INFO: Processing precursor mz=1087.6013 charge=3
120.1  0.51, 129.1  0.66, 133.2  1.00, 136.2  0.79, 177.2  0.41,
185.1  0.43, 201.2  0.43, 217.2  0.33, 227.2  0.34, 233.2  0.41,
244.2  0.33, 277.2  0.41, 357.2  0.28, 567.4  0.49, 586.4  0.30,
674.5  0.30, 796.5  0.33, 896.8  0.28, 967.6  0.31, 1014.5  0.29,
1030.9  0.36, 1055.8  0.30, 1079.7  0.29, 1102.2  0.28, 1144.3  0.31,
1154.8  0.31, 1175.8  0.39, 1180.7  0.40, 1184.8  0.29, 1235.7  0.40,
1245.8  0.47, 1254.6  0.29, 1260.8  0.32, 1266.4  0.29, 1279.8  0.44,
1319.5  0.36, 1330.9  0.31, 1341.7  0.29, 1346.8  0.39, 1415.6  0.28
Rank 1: no confident match

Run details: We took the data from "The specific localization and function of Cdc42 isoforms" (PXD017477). In terms of species, the sample is from Homo sapiens. The sample: strain: HEK; material: cell lysate; extract: GFP-Trap immunoprecipitation, on-bead trypsin/LysC digest; time: 2 days after transfection. The enzyme used for digestion was trypsin. MS/MS on Orbitrap Fusion, fragmentation by HCD. Fragments were measured at unit resolution, so match them within 0.5 m/z.